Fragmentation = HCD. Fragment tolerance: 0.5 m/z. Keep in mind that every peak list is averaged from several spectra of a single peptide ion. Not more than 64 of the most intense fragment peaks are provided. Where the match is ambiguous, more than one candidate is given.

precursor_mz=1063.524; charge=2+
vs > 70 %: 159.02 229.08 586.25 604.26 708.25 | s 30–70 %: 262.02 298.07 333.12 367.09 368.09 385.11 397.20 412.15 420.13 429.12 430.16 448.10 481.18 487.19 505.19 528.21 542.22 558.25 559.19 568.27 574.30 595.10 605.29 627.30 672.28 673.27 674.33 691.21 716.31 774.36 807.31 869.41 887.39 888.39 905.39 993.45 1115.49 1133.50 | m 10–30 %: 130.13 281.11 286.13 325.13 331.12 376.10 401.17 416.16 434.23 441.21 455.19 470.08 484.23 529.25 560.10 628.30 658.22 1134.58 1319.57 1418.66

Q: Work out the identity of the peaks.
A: 367.09 is y4, 481.18 is y5 +N, 595.10 is y6 +N, 708.25 is y7 +L, 807.31 is y8 +V, 993.45 is y9 +W, 448.10 is b5, 505.19 is b6 +G, 604.26 is b7 +V, 691.21 is b8 +S, 905.39 is b10 +TL, 1133.50 is b12 +VE, 1319.57 is b13 +W, 1418.66 is b14 +V, 487.19 is b6-H2O, 586.25 is b7-H2O, 673.27 is b8-H2O, 774.36 is b9-H2O, 887.39 is b10-H2O, 1115.49 is b12-H2O, 420.13 is a5, 159.02 is imm(W), 605.29 is b7 M+1, 888.39 is b10-H2O M+1, 1134.58 is b12 M+1

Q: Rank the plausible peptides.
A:
1. AATGFGVSTLVEWVLNNSSSS, 99%

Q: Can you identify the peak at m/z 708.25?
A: m/z 708.25 corresponds to y7, i.e. the last 7 residues (LNNSSSS), charge 1+.

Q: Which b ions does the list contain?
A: b5, b6, b7, b8, b10, b12, b13 and b14.

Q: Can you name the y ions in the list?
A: y4, y5, y6, y7, y8 and y9.